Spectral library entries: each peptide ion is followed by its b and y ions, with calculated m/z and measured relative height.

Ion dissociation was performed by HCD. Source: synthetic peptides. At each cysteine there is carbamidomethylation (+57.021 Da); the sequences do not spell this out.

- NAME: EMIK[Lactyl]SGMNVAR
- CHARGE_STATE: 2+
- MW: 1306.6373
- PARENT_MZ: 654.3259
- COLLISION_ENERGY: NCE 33
175.119 → 11 = y_1
246.156 → 6 = y_2
261.090 → 25 = b_2
345.224 → 3 = y_3
374.174 → 2 = b_3
459.267 → 6 = y_4
467.742 → 5 = y_8(2+)
524.284 → 5 = y_9(2+)
574.291 → 1 = b_4
590.308 → 5 = y_5
647.329 → 33 = y_6
718.344 → 1 = b_6
734.361 → 100 = y_7
934.477 → 64 = y_8
1047.562 → 26 = y_9
1062.496 → 1 = b_9
//

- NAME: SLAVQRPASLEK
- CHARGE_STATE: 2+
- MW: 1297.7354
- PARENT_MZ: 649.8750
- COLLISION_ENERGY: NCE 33
147.113 → 100 = y_1
201.123 → 48 = b_2
272.160 → 41 = b_3
276.155 → 12 = y_2
371.229 → 37 = b_4
389.239 → 11 = y_3
499.287 → 18 = b_5
549.817 → 22 = y_10(2+)
606.359 → 10 = y_11(2+)
644.361 → 15 = y_6
655.389 → 10 = b_6
800.462 → 9 = y_7
823.478 → 12 = b_8
910.510 → 14 = b_9
928.521 → 20 = y_8
1023.595 → 22 = b_10
1027.589 → 23 = y_9
1098.627 → 45 = y_10
1152.637 → 51 = b_11
//

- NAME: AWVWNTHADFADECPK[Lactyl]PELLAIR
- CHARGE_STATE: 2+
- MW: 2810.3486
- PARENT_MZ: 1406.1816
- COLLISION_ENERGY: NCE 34
175.119 → 39 = y_1
258.124 → 100 = b_2
288.203 → 11 = y_2
357.192 → 45 = b_3
359.240 → 12 = y_3
472.324 → 12 = y_4
543.271 → 6 = b_4
585.408 → 30 = y_5
657.314 → 6 = b_5
758.362 → 7 = b_6
811.504 → 81 = y_7
895.421 → 12 = b_7
900.875 → 8 = b_15(2+)
966.458 → 21 = b_8
1081.485 → 20 = b_9
1108.672 → 77 = y_9
1228.553 → 19 = b_10
1414.617 → 9 = b_12
//

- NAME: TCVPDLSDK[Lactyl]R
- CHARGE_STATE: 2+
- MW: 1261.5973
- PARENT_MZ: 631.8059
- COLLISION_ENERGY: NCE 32
175.119 → 10 = y_1
375.235 → 19 = y_2
451.733 → 9 = y_7(2+)
490.262 → 1 = y_3
501.267 → 3 = y_8(2+)
573.234 → 1 = b_5
577.294 → 6 = y_4
690.378 → 14 = y_5
805.405 → 5 = y_6
888.377 → 1 = b_8
902.458 → 100 = y_7
1001.526 → 15 = y_8
//

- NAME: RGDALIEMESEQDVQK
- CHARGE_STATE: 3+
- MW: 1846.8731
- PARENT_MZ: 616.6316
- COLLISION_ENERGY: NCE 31
138.089 → 1 = y_2(2+)
147.113 → 26 = y_1
275.171 → 15 = y_2
309.166 → 1 = y_5(2+)
313.685 → 7 = b_6(2+)
329.157 → 4 = b_3
373.688 → 1 = y_6(2+)
374.240 → 11 = y_3
378.206 → 4 = b_7(2+)
400.194 → 12 = b_4
417.204 → 2 = y_7(2+)
481.725 → 1 = y_8(2+)
489.267 → 12 = y_4
513.278 → 72 = b_5
547.245 → 2 = y_9(2+)
551.763 → 2 = b_10(2+)
611.766 → 2 = y_10(2+)
617.325 → 100 = y_5
626.362 → 47 = b_6
737.828 → 2 = b_13(2+)
746.368 → 12 = y_6
755.405 → 75 = b_7
833.400 → 40 = y_7
846.393 → 1 = y_15(2+)
851.391 → 2 = b_15(2+)
886.445 → 17 = b_8
962.443 → 16 = y_8
1015.488 → 8 = b_9
1093.483 → 10 = y_9
1102.520 → 1 = b_10
1222.526 → 4 = y_10
1231.562 → 3 = b_11
1474.648 → 2 = b_13
1573.716 → 1 = b_14
//

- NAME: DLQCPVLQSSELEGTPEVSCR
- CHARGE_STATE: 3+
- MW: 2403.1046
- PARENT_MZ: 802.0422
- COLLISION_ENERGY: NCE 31
175.119 → 76 = y_1
229.118 → 38 = b_2
261.129 → 5 = y_4(2+)
357.177 → 34 = b_3
374.176 → 30 = y_6(2+)
422.182 → 36 = y_3
517.208 → 34 = b_4
521.250 → 35 = y_4
650.293 → 13 = y_5
682.312 → 1 = y_12(2+)
713.329 → 29 = b_6
747.345 → 100 = y_6
826.413 → 28 = b_7
848.393 → 2 = y_7
905.415 → 56 = y_8
1024.475 → 2 = y_18(2+)
1034.457 → 31 = y_9
1041.503 → 6 = b_9
1257.578 → 2 = b_11
1370.662 → 1 = b_12
1450.648 → 2 = y_13
1556.726 → 1 = b_14
//

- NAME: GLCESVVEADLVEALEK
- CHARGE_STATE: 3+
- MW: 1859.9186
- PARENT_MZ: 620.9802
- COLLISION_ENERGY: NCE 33
147.113 → 18 = y_1
171.113 → 10 = b_2
195.123 → 4 = y_3(2+)
276.155 → 25 = y_2
331.143 → 17 = b_3
344.697 → 4 = y_6(2+)
389.239 → 28 = y_3
401.239 → 2 = y_7(2+)
460.186 → 9 = b_4
460.277 → 46 = y_4
547.218 → 12 = b_5
589.319 → 88 = y_5
646.286 → 24 = b_6
688.388 → 100 = y_6
745.355 → 14 = b_7
801.472 → 36 = y_7
874.398 → 9 = b_8
916.499 → 48 = y_8
945.435 → 3 = b_9
987.536 → 40 = y_9
1060.462 → 8 = b_10
1116.578 → 25 = y_10
1173.546 → 2 = b_11
1215.647 → 10 = y_11
1401.747 → 2 = y_13
//

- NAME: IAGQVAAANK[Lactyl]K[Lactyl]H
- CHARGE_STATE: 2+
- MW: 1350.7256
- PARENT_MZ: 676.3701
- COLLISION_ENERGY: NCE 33
156.077 → 16 = y_1
185.128 → 44 = b_2
242.150 → 10 = b_3
356.193 → 58 = y_2
370.208 → 30 = b_4
406.717 → 1 = y_6(2+)
442.235 → 2 = y_7(2+)
469.277 → 7 = b_5
491.769 → 1 = y_8(2+)
540.314 → 2 = b_6
556.309 → 14 = y_3
611.351 → 1 = b_7
670.352 → 24 = y_4
682.388 → 2 = b_8
741.389 → 38 = y_5
812.426 → 58 = y_6
883.463 → 100 = y_7
982.532 → 43 = y_8
1110.590 → 1 = y_9
1167.612 → 17 = y_10
1238.649 → 6 = y_11
//

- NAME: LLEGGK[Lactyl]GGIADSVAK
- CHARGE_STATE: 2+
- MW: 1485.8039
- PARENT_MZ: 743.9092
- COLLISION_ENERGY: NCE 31
147.113 → 16 = y_1
218.150 → 12 = y_2
227.175 → 38 = b_2
352.203 → 6 = y_7(2+)
404.250 → 7 = y_4
413.239 → 2 = b_4
509.282 → 6 = y_10(2+)
519.277 → 9 = y_5
542.288 → 1 = b_11(2+)
585.804 → 66 = b_12(2+)
590.314 → 13 = y_6
630.825 → 4 = y_13(2+)
635.338 → 1 = b_13(2+)
687.367 → 5 = y_14(2+)
703.398 → 7 = y_7
760.420 → 17 = y_8
784.420 → 76 = b_8
817.441 → 50 = y_9
897.504 → 4 = b_9
1017.557 → 9 = y_10
1074.579 → 5 = y_11
1131.600 → 34 = y_12
1170.600 → 100 = b_12
1260.643 → 39 = y_13
//